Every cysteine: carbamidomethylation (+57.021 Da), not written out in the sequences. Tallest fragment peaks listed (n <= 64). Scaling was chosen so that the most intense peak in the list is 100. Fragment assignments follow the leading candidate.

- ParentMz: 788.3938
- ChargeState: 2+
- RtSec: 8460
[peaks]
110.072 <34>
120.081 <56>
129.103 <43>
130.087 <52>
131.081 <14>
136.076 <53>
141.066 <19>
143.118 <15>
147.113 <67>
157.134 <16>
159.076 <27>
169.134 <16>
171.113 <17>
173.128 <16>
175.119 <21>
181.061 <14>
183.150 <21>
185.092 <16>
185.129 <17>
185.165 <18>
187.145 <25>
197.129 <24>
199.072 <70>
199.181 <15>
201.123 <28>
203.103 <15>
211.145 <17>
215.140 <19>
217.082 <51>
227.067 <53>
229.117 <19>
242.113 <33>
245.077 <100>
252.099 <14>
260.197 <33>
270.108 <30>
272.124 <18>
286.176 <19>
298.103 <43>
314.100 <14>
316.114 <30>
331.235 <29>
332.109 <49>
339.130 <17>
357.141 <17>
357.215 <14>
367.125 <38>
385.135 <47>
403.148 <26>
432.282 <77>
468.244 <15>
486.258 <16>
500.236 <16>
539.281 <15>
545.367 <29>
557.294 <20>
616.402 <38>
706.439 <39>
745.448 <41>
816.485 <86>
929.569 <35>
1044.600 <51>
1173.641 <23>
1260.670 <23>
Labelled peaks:
- 245.08: b2
- 816.49: y8
- 432.28: y4
- 147.11: y1
- 227.07: b2-H2O
- 130.09: y1-NH3
- 1044.60: y10
- 217.08: a2
- 332.11: SED internal
- 385.14: b4-H2O
- 129.10: y1-H2O
- 298.10: b3-H2O
- 745.45: y7
- 616.40: y6
- 929.57: y9
- 260.20: y2
- 316.11: b3
- 331.24: y3
- 545.37: y5
- 201.12: DL-CO internal
- 159.08: AS internal
- 403.15: b4
- 187.15: IT-CO internal
- 197.13: IT-H2O internal
- 1173.64: y11
- 1260.67: y12
- 215.14: IT internal
- 229.12: DL internal
- 141.07: AS-H2O internal
- 286.18: AIT internal
- 272.12: AEA internal
- 185.13: LA internal
- 157.13: LA-CO internal
- 314.10: SED-H2O internal
- 131.08: AS-CO internal
- 357.22: AITA internal
Proposed peptides:
#1 EDASEDLAEAITAIK (99%)
Mass error: +3.5 ppm
Backbone bonds with an ion: 13 of 14
Source protein: Isocitrate dehydrogenase [NAD] subunit, mitochondrial (idhg-1, Q20049)
Residues: 92-106
Taxon: Caenorhabditis elegans
Precursor neutral mass: 1574.773 Da

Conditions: The study covers Caenorhabditis elegans and Homo sapiens. The proteins were cleaved with trypsin. Acquisition: HCD on Q Exactive HF.